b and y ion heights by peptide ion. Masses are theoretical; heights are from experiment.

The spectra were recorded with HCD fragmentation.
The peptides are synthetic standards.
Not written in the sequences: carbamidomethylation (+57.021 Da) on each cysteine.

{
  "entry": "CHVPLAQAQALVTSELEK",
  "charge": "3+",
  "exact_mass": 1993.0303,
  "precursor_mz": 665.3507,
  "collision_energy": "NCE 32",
  "masses": [805.430,706.362,397.165,806.398,918.514,989.551,403.703,678.339,538.769,607.302,439.221,298.097,339.673,877.435,503.250,605.314,1076.531,1117.610,389.239,1188.647,518.282,147.113,1005.493,276.155,1189.615,304.155,494.218,595.311,695.369],
  "heights": [1.000,0.920,0.800,0.780,0.780,0.700,0.610,0.590,0.580,0.530,0.510,0.390,0.370,0.330,0.320,0.310,0.240,0.230,0.160,0.150,0.140,0.130,0.120,0.110,0.110,0.050,0.040,0.040,0.040],
  "annotation": ["y7","y6","b3","b7","y8","y9","b7²⁺","b6","b10²⁺","b5","b8²⁺","b2","b6²⁺","b8","b9²⁺","y5","b10","y10","y3","y11","y4","y1","b9","y2","b11","b5²⁺","b4","b11²⁺","b13²⁺"]
}

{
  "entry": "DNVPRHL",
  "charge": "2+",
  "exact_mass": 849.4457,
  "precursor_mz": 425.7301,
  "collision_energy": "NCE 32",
  "masses": [522.315,230.077,621.383,425.262,132.102,269.161,261.661,582.299],
  "heights": [1.000,0.620,0.110,0.070,0.060,0.060,0.050,0.030],
  "annotation": ["y4","b2","y5","y3","y1","y2","y4²⁺","b5"]
}

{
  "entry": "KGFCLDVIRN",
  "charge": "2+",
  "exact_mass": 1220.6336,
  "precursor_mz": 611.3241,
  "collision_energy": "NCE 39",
  "masses": [1093.546,501.314,889.456,616.341,729.425,1036.524,186.124,133.061,333.192,289.162,402.246,721.334,820.402,545.297,493.223,606.307,933.486],
  "heights": [1.000,0.700,0.614,0.529,0.471,0.300,0.214,0.171,0.171,0.129,0.129,0.114,0.100,0.086,0.057,0.057,0.057],
  "annotation": ["y9","y4","y7","y5","y6","y8","b2","y1","b3","y2","y3","b6","b7","b9²⁺","b4","b5","b8"]
}

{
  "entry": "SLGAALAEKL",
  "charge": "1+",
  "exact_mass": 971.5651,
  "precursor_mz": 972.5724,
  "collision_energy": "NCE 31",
  "masses": [400.219,460.277,513.303,573.361,260.197,329.182,584.340,258.145,713.383,772.456,389.239,841.478,644.398,201.123],
  "heights": [1.000,0.951,0.646,0.634,0.598,0.561,0.537,0.500,0.463,0.451,0.317,0.207,0.195,0.134],
  "annotation": ["b5","y4","b6","y5","y2","b4","b7","b3","b8","y8","y3","b9","y6","b2"]
}

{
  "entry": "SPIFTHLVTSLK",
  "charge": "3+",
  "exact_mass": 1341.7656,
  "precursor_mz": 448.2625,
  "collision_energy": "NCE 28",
  "masses": [523.306,579.848,448.277,547.345,399.248,449.771,660.429,185.092,147.113,628.374,898.536,797.488,1045.604,347.229,260.197,683.351,298.176,342.179,398.721,498.779,796.435,330.718,996.551],
  "heights": [1.000,0.854,0.452,0.452,0.419,0.403,0.355,0.290,0.226,0.226,0.210,0.194,0.097,0.081,0.065,0.065,0.048,0.048,0.032,0.032,0.032,0.016,0.016],
  "annotation": ["y9²⁺","y10²⁺","y4","y5","y7²⁺","y8²⁺","y6","b2","y1","y11²⁺","y8","y7","y9","y3","y2","b6","b3","b6²⁺","b7²⁺","b9²⁺","b7","y6²⁺","b9"]
}

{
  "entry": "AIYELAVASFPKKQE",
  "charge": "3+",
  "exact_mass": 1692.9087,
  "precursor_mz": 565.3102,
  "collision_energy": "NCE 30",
  "masses": [755.401,609.348,185.128,629.362,552.806,934.499,673.869,477.234,863.462,517.287,1033.568,467.753,404.214,776.430,1104.605,148.060,276.119,348.192,1217.689,432.235,532.309,315.184,388.719,590.318,811.943,709.906,918.493],
  "heights": [1.000,0.790,0.610,0.550,0.480,0.470,0.450,0.370,0.300,0.260,0.210,0.160,0.150,0.150,0.130,0.110,0.100,0.090,0.060,0.050,0.050,0.040,0.020,0.020,0.020,0.010,0.010],
  "annotation": ["y13²⁺","y11²⁺","b2","y5","y10²⁺","y8","y12²⁺","b4","y7","y9²⁺","y9","y8²⁺","y3","y6","y10","y1","y2","b3","y11","y7²⁺","y4","y5²⁺","y6²⁺","b5","y14²⁺","b13²⁺","b9"]
}

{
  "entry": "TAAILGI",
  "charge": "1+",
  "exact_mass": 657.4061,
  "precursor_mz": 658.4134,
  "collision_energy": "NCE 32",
  "masses": [244.129,357.213,173.092,302.207,470.297,189.123,527.319,415.292,132.102],
  "heights": [1.000,0.580,0.150,0.090,0.070,0.040,0.040,0.020,0.010],
  "annotation": ["b3","b4","b2","y3","b5","y2","b6","y4","y1"]
}